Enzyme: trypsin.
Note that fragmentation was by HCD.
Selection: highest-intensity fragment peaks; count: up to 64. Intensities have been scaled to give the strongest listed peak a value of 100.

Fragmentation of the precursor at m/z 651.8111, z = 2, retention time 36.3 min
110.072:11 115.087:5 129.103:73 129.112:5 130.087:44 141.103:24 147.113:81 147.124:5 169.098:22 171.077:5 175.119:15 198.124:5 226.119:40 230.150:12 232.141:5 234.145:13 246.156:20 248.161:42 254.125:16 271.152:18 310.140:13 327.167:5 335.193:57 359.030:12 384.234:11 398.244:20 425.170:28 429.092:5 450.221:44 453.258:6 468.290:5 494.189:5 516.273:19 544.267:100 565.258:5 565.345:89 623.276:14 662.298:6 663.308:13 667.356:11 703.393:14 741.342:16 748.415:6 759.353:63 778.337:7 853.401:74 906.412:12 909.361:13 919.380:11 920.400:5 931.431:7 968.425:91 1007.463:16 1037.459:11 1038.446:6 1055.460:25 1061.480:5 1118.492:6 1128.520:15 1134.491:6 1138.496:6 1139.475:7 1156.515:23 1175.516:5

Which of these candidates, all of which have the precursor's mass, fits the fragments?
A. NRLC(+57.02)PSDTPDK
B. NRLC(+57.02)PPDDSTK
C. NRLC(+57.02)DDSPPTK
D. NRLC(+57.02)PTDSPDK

B, peptide NRLC(+57.02)PPDDSTK. How many b and y ions match? 8 for A, 14 for B, 9 for C and 8 for D.

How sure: 99%
Peak annotations: {"y1-H2O": 129.103, "y1-NH3": 130.087, "y1": 147.113, "y2-H2O": 230.150, "y2": 248.161, "b2-NH3": 254.125, "b2": 271.152, "int. PPD": 310.140, "y3": 335.193, "b3": 384.234, "int. PPDD": 425.170, "y4": 450.221, "a4": 516.273, "b4": 544.267, "y6": 662.298, "y7-H2O": 741.342, "y7": 759.353, "b7": 853.401, "y8": 919.380, "b8": 968.425, "b9-H2O": 1037.459, "b9": 1055.460, "b10-H2O": 1138.496, "b10-NH3": 1139.475, "b10": 1156.515}